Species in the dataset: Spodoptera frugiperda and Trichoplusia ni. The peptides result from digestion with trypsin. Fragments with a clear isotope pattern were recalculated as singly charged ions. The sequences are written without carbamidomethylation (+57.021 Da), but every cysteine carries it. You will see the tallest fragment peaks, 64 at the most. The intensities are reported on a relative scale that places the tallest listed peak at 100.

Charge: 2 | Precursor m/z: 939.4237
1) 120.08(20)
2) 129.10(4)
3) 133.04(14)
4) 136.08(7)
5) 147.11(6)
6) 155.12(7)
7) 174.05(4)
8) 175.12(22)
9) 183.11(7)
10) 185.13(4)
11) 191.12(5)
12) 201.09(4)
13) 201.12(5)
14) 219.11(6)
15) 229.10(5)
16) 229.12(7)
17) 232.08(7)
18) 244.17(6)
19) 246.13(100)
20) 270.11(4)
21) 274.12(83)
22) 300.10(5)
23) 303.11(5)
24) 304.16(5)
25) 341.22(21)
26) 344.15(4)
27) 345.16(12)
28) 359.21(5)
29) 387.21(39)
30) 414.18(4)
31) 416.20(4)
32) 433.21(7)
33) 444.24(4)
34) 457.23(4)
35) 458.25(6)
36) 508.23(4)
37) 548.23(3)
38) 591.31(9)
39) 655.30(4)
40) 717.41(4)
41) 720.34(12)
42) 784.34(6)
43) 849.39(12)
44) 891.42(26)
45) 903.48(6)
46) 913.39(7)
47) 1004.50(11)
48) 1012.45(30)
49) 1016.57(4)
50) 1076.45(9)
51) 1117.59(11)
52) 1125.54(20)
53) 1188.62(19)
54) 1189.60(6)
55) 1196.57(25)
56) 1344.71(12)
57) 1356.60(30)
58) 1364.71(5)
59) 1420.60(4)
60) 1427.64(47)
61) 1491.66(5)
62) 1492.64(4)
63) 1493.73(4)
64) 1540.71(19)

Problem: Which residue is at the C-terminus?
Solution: Arginine (R)

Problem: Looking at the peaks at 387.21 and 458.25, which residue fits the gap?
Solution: Here the gap is 71.04, a match for alanine (A) with its residue mass of 71.04.

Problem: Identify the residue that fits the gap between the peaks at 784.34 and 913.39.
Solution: The step is 129.05; glutamate (E) has residue mass 129.04 and matches it.

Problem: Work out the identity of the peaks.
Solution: 246.13 -> a2; 274.12 -> b2; 1427.64 -> y11-CH4SO; 387.21 -> b3; 1356.60 -> y10-CH4SO; 1012.45 -> y7-CH4SO; 1196.57 -> y9-CH4SO; 175.12 -> y1; 120.08 -> imm. F; 1125.54 -> y8-CH4SO; 1540.71 -> y12-CH4SO; 133.04 -> a1; 345.16 -> int(IAC); 849.39 -> y6-CH4SO; 720.34 -> y5-CH4SO; 591.31 -> y4-CH4SO; 1076.45 -> y7; 232.08 -> int(AC); 913.39 -> y6; 136.08 -> imm. Y; 458.25 -> b4; 784.34 -> y5; 303.11 -> int(ACA); 359.21 -> a3; 655.30 -> y4; 416.20 -> int(IACA); 444.24 -> y3-CH4SO; 1420.60 -> y10; 508.23 -> y3; 185.13 -> int(IA)

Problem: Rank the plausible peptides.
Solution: CLIACALYEEFWM(ox)R [99%]

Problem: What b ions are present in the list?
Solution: b2, b3 and b4.

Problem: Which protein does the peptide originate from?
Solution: Pre-mRNA-processing factor 39 isoform X1 (LOC118275482, A0A9R0EPN1, Spodoptera frugiperda), residues 656 to 669 (not unique: other genes encoding it, 2).

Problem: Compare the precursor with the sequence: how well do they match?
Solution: The calculated m/z comes out at 939.4228, for an error of +1.0 ppm.